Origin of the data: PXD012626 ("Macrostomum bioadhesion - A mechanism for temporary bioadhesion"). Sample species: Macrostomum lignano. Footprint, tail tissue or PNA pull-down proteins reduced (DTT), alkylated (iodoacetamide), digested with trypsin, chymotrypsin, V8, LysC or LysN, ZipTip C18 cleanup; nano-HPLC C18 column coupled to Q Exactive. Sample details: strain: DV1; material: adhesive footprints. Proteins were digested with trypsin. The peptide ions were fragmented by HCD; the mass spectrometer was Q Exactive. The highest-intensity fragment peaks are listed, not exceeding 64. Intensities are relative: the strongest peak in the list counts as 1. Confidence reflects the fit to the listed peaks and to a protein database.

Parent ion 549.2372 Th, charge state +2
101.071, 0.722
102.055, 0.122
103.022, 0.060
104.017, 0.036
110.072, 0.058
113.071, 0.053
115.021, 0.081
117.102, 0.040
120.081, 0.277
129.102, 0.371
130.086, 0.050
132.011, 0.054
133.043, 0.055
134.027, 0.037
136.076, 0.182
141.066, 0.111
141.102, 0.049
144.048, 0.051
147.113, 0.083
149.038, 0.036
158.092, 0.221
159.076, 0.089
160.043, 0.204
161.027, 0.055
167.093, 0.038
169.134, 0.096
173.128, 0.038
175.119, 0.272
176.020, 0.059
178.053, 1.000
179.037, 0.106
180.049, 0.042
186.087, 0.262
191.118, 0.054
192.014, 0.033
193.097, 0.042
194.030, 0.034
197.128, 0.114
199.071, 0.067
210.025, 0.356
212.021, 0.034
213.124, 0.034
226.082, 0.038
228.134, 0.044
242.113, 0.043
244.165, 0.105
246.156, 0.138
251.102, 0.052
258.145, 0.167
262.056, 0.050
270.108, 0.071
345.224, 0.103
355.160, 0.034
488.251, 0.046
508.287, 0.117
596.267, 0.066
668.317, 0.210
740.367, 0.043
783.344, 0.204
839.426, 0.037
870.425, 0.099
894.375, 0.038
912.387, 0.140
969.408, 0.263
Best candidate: (cam)-AGEDC(cam)YVAR
Match probability: 80%
Neutral mass: 1096.460 Da
Ion assignments:
y1 +R: 175.119
y2 +A: 246.156
y3 +V: 345.224
y4 +Y: 508.287
y5 +C(cam): 668.317
y6 +D: 783.344
y7 +E: 912.387
y8 +G: 969.408
b2 +(cam)-AG: 186.087
y7-18: 894.375
a1: 101.071
a2: 158.092
Imm-E: 102.055
Imm-C(cam): 133.043
Imm-Y: 136.076